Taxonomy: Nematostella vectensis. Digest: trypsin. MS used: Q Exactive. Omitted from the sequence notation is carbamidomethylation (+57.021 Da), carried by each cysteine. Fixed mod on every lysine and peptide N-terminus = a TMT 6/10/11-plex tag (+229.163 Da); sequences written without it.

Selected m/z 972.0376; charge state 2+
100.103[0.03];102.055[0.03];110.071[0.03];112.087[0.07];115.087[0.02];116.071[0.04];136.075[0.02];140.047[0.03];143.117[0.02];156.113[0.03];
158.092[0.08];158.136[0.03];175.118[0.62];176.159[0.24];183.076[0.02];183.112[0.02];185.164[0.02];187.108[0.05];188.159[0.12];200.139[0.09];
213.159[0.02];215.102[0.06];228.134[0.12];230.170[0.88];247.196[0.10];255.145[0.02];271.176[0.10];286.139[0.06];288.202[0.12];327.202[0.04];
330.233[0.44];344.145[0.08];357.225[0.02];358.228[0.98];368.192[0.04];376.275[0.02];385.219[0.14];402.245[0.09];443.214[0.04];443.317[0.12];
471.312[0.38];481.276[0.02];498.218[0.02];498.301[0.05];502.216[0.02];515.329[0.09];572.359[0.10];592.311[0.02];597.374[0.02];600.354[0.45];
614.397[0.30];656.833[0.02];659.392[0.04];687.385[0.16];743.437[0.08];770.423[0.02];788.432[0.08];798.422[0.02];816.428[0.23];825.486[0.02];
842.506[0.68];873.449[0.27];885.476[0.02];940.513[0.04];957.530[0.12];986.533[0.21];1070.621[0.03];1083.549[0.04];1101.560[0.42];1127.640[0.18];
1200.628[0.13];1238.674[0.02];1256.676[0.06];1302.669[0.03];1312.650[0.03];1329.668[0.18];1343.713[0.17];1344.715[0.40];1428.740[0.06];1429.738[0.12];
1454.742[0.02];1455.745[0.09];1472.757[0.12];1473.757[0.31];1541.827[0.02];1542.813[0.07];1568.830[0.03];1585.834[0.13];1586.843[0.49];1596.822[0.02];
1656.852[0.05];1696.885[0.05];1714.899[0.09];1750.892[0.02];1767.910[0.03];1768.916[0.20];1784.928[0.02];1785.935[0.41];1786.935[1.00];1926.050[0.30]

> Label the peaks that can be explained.
Imm-E = 102.055 | Imm-R-NH3 = 112.087 | y1-NH3 = 158.092 | y1 = 175.118 | int. VL-CO = 185.164 | int. DV-CO = 187.108 | int. LN-CO = 200.139 | int. VL = 213.159 | int. DV = 215.102 | int. LN = 228.134 | cleaved tag = 230.170 | y2-NH3 = 271.176 | int. GID = 286.139 | y2 = 288.202 | int. VLN = 327.202 | a1 = 330.233 | int. DVE = 344.145 | b1 = 358.228 | y3-NH3 = 385.219 | y3 = 402.245 | int. DVEV = 443.214 | a2 = 443.317 | b2 = 471.312 | y4-NH3 = 498.301 | y4 = 515.329 | a3 = 572.359 | y5-NH3 = 597.374 | b3 = 600.354 | y5 = 614.397 | a4 = 659.392 | b4 = 687.385 | y6 = 743.437 | a5 = 788.432 | b5-H2O = 798.422 | b5 = 816.428 | y7-NH3 = 825.486 | y7 = 842.506 | b6 = 873.449 | y8-NH3 = 940.513 | y8 = 957.530 | b7 = 986.533 | y9 = 1070.621 | b8-H2O = 1083.549 | b8 = 1101.560 | y10 = 1127.640 | b9 = 1200.628 | y11-H2O = 1238.674 | y11 = 1256.676 | b10-NH3 = 1312.650 | b10 = 1329.668 | y12 = 1343.713 | b11 = 1428.740 | y13-H2O = 1454.742 | y13 = 1472.757 | b12 = 1541.827 | y14 = 1585.834

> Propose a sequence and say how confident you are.
QLESEGIDVEVLNLR
Match confidence: very high
Alternatives: none close